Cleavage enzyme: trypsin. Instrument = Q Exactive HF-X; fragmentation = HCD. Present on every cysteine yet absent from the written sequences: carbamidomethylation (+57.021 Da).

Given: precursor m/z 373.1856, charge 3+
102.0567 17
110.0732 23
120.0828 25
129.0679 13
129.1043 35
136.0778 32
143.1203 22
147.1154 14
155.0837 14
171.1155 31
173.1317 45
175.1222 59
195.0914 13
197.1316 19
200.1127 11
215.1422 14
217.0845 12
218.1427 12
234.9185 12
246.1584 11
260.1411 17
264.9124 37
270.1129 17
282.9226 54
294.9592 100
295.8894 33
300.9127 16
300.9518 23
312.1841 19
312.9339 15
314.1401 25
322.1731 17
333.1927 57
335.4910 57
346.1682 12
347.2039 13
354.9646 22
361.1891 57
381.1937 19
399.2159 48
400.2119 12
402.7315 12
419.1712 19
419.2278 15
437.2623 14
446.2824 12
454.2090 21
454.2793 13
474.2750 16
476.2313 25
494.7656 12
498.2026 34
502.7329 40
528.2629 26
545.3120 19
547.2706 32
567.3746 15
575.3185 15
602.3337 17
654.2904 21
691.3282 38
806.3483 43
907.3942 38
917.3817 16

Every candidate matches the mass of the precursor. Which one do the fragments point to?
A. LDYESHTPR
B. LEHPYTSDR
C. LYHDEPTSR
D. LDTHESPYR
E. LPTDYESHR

Candidate E.

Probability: 0.99
Matched peaks: y1 (175.1222) | y8+++ (335.4910) | y3 (399.2159) | y6 (806.3483) | y8++ (502.7329) | y5 (691.3282) | immonium Y (136.0778) | y4 (528.2629) | internal-PTD (314.1401) | immonium H (110.0732) | y7++ (454.2090) | y2 (312.1841) | immonium E (102.0567) | y5++ (346.1682) | y3++ (200.1127)